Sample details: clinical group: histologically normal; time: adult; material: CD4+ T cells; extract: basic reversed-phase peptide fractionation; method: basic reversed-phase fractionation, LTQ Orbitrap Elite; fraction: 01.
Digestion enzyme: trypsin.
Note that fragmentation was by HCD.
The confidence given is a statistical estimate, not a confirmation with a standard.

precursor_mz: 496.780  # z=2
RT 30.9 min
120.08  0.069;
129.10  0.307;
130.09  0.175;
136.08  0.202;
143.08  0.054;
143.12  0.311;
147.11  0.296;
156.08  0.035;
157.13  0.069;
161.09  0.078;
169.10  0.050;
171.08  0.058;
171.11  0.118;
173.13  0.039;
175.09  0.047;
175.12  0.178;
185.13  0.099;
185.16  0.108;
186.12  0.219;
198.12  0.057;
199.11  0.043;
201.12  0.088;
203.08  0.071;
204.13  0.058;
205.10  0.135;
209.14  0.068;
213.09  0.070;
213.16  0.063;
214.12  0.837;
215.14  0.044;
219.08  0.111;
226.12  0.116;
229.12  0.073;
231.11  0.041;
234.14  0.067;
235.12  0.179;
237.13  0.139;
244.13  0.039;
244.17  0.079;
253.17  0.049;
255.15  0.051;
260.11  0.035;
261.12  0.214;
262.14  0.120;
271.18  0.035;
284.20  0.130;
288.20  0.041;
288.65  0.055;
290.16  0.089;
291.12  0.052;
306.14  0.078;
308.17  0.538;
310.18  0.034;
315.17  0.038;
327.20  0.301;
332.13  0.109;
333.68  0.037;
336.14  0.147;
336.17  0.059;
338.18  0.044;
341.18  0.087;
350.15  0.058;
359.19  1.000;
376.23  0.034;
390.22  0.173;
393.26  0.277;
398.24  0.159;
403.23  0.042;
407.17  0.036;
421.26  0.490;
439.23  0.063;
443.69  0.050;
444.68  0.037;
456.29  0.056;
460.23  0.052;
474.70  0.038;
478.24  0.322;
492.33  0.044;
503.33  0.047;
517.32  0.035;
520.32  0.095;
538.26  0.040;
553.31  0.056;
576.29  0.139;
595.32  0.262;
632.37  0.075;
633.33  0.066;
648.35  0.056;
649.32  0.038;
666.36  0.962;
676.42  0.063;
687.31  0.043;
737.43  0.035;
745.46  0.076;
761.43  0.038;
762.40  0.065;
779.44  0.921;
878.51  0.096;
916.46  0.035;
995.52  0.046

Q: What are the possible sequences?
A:
#1 (carb)-AVLAVHPDK - very high

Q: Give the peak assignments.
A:
129.10 y_1-H2O
130.09 y_1-NH3
143.12 internal AV-CO
147.11 y_1
157.13 internal LA-CO
171.11 internal AV
185.13 internal LA
185.16 internal VL-CO
186.12 a_2
209.14 internal VH-CO
213.09 internal PD
213.16 internal VL
214.12 b_2
235.12 internal HP
237.13 internal VH
244.13 y_2-H2O
262.14 y_2
284.20 internal VLA
308.17 internal AVH
327.20 b_3
333.68 y_6(2+)
341.18 y_3-H2O
350.15 internal HPD
359.19 y_3
390.22 y_7(2+)
398.24 b_4
421.26 internal LAVH
478.24 y_4-H2O
595.32 y_5
648.35 y_6-H2O
666.36 y_6
761.43 y_7-H2O
779.44 y_7
878.51 y_8

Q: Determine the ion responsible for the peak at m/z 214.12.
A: The m/z 214.12 peak is b_2, meaning the first 2 residues (AV), charge 1+.

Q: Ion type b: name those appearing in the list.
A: b2, b3 and b4.

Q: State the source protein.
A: Cyclin-G-associated kinase (GAK, O14976), residues 1270 to 1278.